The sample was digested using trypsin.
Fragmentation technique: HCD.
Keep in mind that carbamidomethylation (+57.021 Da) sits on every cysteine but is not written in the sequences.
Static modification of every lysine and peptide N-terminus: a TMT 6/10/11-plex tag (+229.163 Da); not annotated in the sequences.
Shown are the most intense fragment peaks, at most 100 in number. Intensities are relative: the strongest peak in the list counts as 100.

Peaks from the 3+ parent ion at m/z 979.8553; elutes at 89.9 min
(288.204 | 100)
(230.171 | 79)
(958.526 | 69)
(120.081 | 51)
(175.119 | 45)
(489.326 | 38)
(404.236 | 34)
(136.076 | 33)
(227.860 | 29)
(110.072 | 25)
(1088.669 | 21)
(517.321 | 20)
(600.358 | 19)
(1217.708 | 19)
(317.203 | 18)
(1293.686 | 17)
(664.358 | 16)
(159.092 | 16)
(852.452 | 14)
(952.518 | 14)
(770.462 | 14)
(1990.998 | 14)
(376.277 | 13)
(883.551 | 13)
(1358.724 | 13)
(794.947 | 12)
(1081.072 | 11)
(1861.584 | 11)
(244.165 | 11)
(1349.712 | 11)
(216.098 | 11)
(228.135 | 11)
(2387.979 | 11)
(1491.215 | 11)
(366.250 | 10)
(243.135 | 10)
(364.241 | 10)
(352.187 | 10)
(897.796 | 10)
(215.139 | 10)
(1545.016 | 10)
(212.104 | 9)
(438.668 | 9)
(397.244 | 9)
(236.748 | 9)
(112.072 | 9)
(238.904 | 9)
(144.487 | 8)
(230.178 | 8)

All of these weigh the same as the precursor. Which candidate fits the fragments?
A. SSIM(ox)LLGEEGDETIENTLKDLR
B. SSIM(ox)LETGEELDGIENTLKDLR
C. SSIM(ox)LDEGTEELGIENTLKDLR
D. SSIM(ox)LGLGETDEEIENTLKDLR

Candidate D, SSIM(ox)LGLGETDEEIENTLKDLR.

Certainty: 99%
Annotated peaks:
* 175.12 = y1
* 228.14 = GLG internal
* 230.17 = cleaved tag
* 288.20 = y2
* 317.20 = b1
* 404.24 = b2
* 489.33 = a3
* 517.32 = b3
* 600.36 = y8-H2O^2
* 664.36 = b4
* 770.46 = b6-CH4SO
* 794.95 = y11^2
* 852.45 = y12^2
* 883.55 = b7-CH4SO
* 958.53 = prec-CH4SO^3
* 1081.07 = y17^2
* 1088.67 = y7
* 1217.71 = y8
* 1991.00 = y15